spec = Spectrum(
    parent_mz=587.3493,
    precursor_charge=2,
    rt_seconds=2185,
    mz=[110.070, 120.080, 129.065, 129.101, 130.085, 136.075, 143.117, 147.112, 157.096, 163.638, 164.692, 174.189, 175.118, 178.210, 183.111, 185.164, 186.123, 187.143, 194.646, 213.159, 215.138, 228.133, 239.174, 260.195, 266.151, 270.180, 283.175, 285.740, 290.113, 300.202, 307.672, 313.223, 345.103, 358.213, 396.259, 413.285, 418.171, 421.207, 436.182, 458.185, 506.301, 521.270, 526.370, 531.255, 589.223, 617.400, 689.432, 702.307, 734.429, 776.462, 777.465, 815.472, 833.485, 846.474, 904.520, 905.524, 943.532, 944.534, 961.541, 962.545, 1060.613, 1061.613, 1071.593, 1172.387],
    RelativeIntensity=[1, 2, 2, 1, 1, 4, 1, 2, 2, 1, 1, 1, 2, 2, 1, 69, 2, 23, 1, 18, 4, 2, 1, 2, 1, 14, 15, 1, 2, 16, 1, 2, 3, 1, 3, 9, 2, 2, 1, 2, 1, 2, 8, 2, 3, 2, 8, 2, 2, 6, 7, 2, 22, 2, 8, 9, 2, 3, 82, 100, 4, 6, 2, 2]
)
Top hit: LVGAGSYLLPR(me2) (85%)
Modified residues: dimethylation on R11 | Molecular formula: C55H92N14O14 | Theoretical neutral mass: 1172.6917 Da | Mass error: -6.6 ppm | Intensity explained: 62% | Protein's organism: Flavobacterium johnsoniae
Peak labels: 300.202 y2, 413.285 y3, 526.370 y4, 689.432 y5, 776.462 y6, 833.485 y7, 904.520 y8, 961.541 y9, 1060.613 y10, 213.159 b2, 270.180 b3, 186.123 y1-NH3, 283.175 y2-NH3, 396.259 y3-NH3, 815.472 y7-H2O, 943.532 y9-H2O, 185.164 a2, 129.065 int(GA), 129.101 int(VG-CO), 157.096 int(VG), 228.133 int(VGA), 421.207 int(GSYL), 136.075 immonium Y, 905.524 y8 isotope, 1061.613 y10 isotope

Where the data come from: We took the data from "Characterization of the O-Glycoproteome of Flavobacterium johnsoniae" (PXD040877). Sample source (organism): Flavobacterium johnsoniae UW101. The peptides come from proteins digested with trypsin. Data acquired on Orbitrap Fusion Lumos.